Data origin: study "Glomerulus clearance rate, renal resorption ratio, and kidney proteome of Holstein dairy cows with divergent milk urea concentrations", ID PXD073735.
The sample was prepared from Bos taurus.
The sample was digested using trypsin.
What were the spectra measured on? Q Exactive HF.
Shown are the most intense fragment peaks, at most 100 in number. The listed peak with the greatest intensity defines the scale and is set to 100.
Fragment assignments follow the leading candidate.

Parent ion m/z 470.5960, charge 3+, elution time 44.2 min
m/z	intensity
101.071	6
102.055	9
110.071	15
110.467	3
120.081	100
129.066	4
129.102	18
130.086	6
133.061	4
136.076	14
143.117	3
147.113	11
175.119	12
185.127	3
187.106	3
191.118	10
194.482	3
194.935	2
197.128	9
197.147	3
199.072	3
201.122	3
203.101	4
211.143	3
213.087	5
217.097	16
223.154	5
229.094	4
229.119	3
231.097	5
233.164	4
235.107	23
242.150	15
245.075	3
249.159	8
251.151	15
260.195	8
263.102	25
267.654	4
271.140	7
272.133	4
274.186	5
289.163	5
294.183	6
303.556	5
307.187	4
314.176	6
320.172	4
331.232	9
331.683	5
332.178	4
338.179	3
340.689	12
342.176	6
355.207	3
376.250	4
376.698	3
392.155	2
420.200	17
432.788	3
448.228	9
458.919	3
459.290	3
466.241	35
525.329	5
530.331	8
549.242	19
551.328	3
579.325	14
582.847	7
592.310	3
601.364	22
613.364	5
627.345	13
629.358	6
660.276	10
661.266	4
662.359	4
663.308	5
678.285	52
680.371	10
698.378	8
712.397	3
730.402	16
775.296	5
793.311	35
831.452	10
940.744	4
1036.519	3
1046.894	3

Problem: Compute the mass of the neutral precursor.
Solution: 1408.766 Da, obtained as 3 × (m/z − 1.00728).

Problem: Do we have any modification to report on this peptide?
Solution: No, nothing to report.

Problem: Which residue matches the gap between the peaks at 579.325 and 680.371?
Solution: The separation is 101.046, consistent with threonine (T) at residue mass 101.048.

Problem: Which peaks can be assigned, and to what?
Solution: y1 +K = 147.113 | y2 +L = 260.195 | y3 +A = 331.232 | y4 +Q = 459.290 | y5 +A = 530.331 | y6 +A = 601.364 | y7 +E = 730.402 | y8 +T = 831.452 | b2 +HL = 251.151 | b3 +S = 338.179 | b4 +Q = 466.241 | b5 +I = 579.325 | b6 +T = 680.371 | b6 2+ = 340.689 | y1-H2O = 129.102 | y1-NH3 = 130.086 | y7-H2O = 712.397 | b3-H2O = 320.172 | b4-H2O = 448.228 | b6-H2O = 662.359 | b6-H2O 2+ = 331.683 | b6-NH3 2+ = 332.178 | a2 = 223.154 | a5 = 551.328 | internal-AAQ = 271.140 | internal-AAQA = 342.176 | imm. Q = 101.071 | imm. E = 102.055 | imm. H = 110.071

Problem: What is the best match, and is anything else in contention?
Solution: HLSQITEAAQALK 99%